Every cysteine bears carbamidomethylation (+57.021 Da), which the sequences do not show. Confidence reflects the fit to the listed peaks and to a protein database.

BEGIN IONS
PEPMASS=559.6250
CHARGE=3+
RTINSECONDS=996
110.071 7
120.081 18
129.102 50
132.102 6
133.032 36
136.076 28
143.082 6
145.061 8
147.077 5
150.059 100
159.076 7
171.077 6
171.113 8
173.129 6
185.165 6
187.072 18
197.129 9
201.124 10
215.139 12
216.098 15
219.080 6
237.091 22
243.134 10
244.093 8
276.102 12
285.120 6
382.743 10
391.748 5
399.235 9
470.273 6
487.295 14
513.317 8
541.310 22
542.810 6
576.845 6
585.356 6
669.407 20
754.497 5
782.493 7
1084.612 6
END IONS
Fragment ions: y1 +M at 150.059, y2 +S at 237.091, b2 +LE at 243.134, b3 +R at 399.235, b4 +A at 470.273, b5 +A at 541.310, b6 +K at 669.407, b7 +L at 782.493, b7++ at 391.748, b10 +SSQ at 1084.612, b10++ at 542.810, y2-H2O at 219.080, y3-H2O at 276.102, b7-H2O++ at 382.743, a2 at 215.139, a5 at 513.317, a7 at 754.497, AA internal at 143.082, GS internal at 145.061, GE-CO internal at 159.076, LG internal at 171.113, LS-CO internal at 173.129, GE internal at 187.072, LS internal at 201.124, SQ internal at 216.098, GEG internal at 244.093
Proposed peptides:
1. LERAAKLSSQLGEGSM: confident
Modifications: none; Molecular formula: C69H121N21O25S; Theoretical neutral mass: 1675.8563 Da; Share of listed intensity explained: 63%; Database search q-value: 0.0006; Neutral mass: 1675.853 Da

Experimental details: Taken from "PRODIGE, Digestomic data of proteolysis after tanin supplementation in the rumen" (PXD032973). Species sampled: Medicago x varia. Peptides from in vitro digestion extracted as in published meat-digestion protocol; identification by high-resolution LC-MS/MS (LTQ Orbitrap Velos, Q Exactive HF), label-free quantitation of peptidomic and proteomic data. The peptides were not produced by a protease digestion step.